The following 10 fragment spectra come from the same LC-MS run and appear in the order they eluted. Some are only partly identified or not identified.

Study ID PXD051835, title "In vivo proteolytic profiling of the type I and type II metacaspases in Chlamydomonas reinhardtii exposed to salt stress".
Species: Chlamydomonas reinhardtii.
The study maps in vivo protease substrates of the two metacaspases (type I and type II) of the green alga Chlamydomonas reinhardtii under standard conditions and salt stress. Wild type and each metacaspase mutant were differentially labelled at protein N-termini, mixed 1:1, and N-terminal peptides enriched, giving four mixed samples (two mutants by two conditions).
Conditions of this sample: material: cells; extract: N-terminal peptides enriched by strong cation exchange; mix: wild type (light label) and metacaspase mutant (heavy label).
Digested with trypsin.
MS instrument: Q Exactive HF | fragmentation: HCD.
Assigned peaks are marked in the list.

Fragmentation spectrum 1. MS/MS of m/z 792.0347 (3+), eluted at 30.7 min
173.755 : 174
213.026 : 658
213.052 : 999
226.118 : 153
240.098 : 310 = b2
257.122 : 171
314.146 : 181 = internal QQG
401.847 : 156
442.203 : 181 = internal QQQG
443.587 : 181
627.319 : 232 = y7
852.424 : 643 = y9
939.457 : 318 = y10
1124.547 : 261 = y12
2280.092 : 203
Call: [Gln->pyro-Glu]-QQQQQGQGQQQGQSPQGGSGPPR
Chance of being right: 60%
Other possibilities: anything else, 40%

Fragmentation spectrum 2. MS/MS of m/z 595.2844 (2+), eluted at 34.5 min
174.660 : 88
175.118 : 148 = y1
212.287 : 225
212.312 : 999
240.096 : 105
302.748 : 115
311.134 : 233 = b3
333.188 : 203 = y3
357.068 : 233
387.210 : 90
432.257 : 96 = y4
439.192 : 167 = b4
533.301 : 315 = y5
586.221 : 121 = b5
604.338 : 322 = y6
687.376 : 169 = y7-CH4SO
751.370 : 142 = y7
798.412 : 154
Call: [Gln->pyro-Glu]-QAQQM[Oxidation]ATVSAR
Chance of being right: 99%
Other possibilities: n/a
Mods: cyclisation to pyroglutamate on the N-terminus and oxidation on M5; Chemical formula: C47H80N16O18S; Monoisotopic mass: 1188.5557 Da; Explained intensity: 49%; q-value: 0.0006; Source protein: Intraflagellar transport protein 81 (IFT81, Q68RJ5); Position in protein: 346-356; Organism: Chlamydomonas reinhardtii

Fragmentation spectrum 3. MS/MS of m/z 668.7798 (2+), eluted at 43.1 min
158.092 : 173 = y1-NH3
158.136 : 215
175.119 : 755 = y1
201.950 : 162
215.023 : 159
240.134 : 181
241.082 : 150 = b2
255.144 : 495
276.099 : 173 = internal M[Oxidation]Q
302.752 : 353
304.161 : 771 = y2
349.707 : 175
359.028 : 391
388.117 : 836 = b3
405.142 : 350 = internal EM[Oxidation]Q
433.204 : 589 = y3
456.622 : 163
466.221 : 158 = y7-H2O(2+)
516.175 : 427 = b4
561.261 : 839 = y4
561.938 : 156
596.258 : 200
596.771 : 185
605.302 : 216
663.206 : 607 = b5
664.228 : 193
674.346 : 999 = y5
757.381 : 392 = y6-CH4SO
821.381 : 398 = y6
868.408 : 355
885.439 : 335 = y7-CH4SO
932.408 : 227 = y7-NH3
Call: [Gln->pyro-Glu]-QEM[Oxidation]QM[Oxidation]LQEER
Chance of being right: 99%
Other possibilities: n/a
Mods: cyclisation to pyroglutamate on the N-terminus, oxidation on M3 and oxidation on M5; Chemical formula: C52H85N15O22S2; Monoisotopic mass: 1335.5435 Da; Explained intensity: 69%; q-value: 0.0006; Source protein: Uncharacterized protein (CHLRE_12g525150v5, A0A2K3D4C3); Position in protein: 512-521; Organism: Chlamydomonas reinhardtii

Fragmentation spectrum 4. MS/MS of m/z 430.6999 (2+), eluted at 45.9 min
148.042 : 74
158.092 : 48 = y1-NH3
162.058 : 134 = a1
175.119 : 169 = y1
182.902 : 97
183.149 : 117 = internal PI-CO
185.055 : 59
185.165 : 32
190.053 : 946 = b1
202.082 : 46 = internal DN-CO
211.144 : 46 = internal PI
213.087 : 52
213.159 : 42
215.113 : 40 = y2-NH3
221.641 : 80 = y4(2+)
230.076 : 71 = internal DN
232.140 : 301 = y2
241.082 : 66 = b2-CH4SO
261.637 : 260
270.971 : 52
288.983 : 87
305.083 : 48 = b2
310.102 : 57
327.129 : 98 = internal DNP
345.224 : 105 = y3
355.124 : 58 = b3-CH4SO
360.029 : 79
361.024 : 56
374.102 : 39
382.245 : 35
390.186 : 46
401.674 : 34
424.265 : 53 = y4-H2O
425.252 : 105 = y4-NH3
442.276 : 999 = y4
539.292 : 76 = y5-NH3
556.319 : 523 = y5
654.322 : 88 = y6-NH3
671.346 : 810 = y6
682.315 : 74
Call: [Acetyl]-M[Oxidation]DNPIGR
Chance of being right: 99%
Other possibilities: n/a
Mods: acetylation on the N-terminus and oxidation on M1; Chemical formula: C34H57N11O13S; Monoisotopic mass: 859.3858 Da; Explained intensity: 81%; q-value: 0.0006; Source protein: Uncharacterized protein (CHLRE_12g518851v5, A0A2K3D3Y5); Position in protein: 1-7; Organism: Chlamydomonas reinhardtii

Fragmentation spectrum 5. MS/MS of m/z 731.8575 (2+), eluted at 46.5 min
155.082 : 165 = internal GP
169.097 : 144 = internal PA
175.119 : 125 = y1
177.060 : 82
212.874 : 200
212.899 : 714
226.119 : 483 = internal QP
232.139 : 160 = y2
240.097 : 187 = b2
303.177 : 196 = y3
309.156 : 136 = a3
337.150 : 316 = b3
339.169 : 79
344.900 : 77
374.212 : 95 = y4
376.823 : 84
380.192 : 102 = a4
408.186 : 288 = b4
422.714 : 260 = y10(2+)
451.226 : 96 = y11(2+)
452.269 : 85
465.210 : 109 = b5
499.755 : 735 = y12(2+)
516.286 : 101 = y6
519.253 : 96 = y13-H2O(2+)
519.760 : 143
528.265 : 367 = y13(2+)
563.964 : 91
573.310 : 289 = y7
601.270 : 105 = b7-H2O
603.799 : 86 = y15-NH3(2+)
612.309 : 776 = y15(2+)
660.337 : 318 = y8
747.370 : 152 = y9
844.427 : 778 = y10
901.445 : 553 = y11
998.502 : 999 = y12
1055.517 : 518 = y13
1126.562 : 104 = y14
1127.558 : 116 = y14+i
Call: [Gln->pyro-Glu]-QQPAGPGPSSGAAAAGR
Chance of being right: 99%
Other possibilities: n/a
Mods: cyclisation to pyroglutamate on the N-terminus; Chemical formula: C60H95N21O22; Monoisotopic mass: 1461.6961 Da; Explained intensity: 85%; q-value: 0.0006; Source protein: U3 small nucleolar RNA-associated protein 22 (CHLRE_07g332800v5, A0A2K3DK03); Position in protein: 88-104; Organism: Chlamydomonas reinhardtii

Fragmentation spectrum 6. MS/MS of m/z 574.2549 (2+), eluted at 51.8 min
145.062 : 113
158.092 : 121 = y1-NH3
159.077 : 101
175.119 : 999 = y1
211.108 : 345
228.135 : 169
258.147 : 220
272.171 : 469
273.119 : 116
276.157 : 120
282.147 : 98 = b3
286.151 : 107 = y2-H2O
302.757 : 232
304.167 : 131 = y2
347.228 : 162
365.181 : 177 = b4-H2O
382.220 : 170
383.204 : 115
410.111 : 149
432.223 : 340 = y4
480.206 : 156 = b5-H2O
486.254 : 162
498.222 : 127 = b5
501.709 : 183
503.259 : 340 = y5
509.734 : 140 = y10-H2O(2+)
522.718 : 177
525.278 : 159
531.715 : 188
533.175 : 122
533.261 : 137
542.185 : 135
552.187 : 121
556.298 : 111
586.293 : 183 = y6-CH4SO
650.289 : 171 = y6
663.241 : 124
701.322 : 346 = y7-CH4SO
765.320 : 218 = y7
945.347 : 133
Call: [Gln->pyro-Glu]-QGLTDM[Oxidation]AGAER
Chance of being right: 99%
Other possibilities: n/a
Mods: cyclisation to pyroglutamate on the N-terminus and oxidation on M6; Chemical formula: C45H74N14O19S; Monoisotopic mass: 1146.4975 Da; Explained intensity: 46%; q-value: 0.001; Source protein: PHD-type domain-containing protein (CHLRE_05g247000v5, A0A2K3DS27); Position in protein: 2087-2097; Organism: Chlamydomonas reinhardtii

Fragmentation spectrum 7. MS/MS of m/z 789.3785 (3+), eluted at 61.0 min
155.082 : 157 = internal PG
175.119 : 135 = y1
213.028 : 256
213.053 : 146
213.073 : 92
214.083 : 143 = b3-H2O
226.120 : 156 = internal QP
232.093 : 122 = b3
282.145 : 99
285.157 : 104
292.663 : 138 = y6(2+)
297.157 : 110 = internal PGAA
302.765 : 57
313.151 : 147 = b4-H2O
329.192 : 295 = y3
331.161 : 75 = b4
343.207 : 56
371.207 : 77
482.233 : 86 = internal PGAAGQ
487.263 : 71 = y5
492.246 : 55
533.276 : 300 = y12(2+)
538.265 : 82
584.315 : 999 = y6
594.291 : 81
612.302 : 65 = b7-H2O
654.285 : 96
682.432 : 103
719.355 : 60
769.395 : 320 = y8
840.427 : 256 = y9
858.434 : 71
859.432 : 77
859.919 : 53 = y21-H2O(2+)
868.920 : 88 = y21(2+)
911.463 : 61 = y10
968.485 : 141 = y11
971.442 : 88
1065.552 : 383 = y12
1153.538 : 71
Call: SGSVPTTPGGTASGGSPGAAGQPGTPGR
Chance of being right: 90%
Other possibilities: n/a
Mods: none; Chemical formula: C96H156N32O38; Monoisotopic mass: 2365.1258 Da; Explained intensity: 72%; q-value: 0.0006; Source protein: EF-hand domain-containing protein (CHLRE_06g306700v5, A0A2K3DRD3); Position in protein: 211-238; Organism: Chlamydomonas reinhardtii

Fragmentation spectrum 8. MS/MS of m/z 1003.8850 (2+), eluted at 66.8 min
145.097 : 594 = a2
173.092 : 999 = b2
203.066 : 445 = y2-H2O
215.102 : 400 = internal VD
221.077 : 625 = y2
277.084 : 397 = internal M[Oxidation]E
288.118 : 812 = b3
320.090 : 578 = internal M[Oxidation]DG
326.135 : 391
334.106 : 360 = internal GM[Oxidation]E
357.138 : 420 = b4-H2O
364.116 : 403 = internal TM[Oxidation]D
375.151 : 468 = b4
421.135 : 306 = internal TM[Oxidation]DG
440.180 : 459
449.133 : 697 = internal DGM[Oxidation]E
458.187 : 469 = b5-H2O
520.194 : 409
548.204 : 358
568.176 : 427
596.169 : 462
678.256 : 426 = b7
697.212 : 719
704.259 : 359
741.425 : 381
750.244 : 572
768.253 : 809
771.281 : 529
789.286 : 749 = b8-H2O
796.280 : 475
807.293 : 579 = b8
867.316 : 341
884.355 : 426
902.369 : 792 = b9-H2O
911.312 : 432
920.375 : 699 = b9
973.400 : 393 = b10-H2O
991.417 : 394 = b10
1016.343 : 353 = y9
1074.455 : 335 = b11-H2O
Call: TADSTSDELATM[Oxidation]DGM[Oxidation]EVDS
Chance of being right: 90%
Other possibilities: n/a
Mods: oxidation on M12 and oxidation on M15; Chemical formula: C76H123N19O40S2; Monoisotopic mass: 2005.7616 Da; Explained intensity: 63%; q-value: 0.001; Source protein: Uncharacterized protein (CHLRE_03g182350v5, A0A2K3DXU2); Position in protein: 190-208; Organism: Chlamydomonas reinhardtii

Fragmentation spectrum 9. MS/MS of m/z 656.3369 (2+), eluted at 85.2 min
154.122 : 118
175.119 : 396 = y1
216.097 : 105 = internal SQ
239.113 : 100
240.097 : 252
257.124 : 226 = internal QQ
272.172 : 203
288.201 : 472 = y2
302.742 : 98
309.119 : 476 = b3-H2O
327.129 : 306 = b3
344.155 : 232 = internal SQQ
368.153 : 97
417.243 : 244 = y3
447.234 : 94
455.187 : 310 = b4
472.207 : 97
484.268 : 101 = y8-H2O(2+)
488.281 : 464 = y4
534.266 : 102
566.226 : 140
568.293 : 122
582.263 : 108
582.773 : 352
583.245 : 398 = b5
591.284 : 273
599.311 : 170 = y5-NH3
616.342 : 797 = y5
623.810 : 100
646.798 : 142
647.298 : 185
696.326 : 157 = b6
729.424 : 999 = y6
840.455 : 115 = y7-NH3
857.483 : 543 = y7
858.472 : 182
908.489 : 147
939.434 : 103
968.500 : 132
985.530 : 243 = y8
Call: [Gln->pyro-Glu]-QSQQQLQAELR
Chance of being right: 99%
Other possibilities: n/a
Mods: cyclisation to pyroglutamate on the N-terminus; Chemical formula: C54H90N18O20; Monoisotopic mass: 1310.6579 Da; Explained intensity: 68%; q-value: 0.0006; Source protein: ABM domain-containing protein (CHLRE_13g569600v5, A0A2K3CZJ3); Position in protein: 252-262; Organism: Chlamydomonas reinhardtii

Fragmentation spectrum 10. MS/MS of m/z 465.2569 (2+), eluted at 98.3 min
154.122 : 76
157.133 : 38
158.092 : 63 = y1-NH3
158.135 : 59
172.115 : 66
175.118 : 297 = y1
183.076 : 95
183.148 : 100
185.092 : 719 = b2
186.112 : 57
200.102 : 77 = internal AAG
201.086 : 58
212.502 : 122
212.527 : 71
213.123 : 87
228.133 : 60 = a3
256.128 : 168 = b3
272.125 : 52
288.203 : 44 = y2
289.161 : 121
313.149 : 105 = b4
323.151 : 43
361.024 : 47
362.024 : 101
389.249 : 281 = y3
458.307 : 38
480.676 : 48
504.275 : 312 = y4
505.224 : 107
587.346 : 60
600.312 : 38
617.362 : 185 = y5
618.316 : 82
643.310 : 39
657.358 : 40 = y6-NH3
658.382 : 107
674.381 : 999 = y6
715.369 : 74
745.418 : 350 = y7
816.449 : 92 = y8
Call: [Acetyl]-AAAGLDTLR
Chance of being right: 99%
Other possibilities: n/a
Mods: acetylation on the N-terminus; Chemical formula: C39H68N12O14; Monoisotopic mass: 928.4978 Da; Explained intensity: 68%; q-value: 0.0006